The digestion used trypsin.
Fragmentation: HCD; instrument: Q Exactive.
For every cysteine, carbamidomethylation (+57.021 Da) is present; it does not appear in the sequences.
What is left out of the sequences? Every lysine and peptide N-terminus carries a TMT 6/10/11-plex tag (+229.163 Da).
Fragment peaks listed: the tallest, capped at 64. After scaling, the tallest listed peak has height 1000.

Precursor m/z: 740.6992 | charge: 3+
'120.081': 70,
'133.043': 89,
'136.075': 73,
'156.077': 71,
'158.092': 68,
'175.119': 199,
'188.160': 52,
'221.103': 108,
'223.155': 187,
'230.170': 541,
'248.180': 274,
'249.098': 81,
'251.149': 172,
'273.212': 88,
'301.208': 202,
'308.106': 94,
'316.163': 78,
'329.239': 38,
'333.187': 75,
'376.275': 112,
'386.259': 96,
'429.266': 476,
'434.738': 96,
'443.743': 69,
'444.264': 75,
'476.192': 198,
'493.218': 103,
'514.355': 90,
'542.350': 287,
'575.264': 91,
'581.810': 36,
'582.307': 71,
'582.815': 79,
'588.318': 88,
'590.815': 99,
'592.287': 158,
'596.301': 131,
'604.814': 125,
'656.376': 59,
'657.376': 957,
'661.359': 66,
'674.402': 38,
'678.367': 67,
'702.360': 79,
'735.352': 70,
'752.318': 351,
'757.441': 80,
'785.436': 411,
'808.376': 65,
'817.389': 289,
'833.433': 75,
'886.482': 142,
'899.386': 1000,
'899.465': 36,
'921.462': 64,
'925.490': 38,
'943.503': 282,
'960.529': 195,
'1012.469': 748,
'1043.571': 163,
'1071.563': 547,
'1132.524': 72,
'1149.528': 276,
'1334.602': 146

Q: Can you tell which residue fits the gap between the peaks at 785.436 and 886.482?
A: gap=101.046; residue=threonine (T); residue mass=101.048

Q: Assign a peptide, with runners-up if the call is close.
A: AQLDQTGQHLFCVCGTR
Posterior probability: 0.99

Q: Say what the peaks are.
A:
* 120.081 = imm F
* 133.043 = imm C(cam)
* 158.092 = y1-NH3
* 175.119 = y1
* 223.155 = HL-CO internal
* 230.170 = whole tag
* 251.149 = HL internal
* 273.212 = a1
* 301.208 = b1
* 308.106 = FC internal
* 316.163 = y3-NH3
* 333.187 = y3
* 429.266 = b2
* 476.192 = y4-NH3
* 493.218 = y4
* 514.355 = a3
* 542.350 = b3
* 575.264 = y9^2
* 592.287 = y5
* 596.301 = b9-NH3^2
* 604.814 = b9^2
* 657.376 = b4
* 661.359 = b10^2
* 752.318 = y6
* 757.441 = a5
* 785.436 = b5
* 886.482 = b6
* 899.386 = y7
* 925.490 = b7-H2O
* 943.503 = b7
* 1012.469 = y8
* 1043.571 = a8
* 1071.563 = b8
* 1149.528 = y9
* 1334.602 = y11

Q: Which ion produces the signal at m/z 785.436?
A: m/z 785.436, ion b5, the first 5 residues (AQLDQ), charge 1+.

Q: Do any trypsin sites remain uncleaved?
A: There are none.

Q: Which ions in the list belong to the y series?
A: y1, y3, y4, y5, y6, y7, y8, y9 and y11.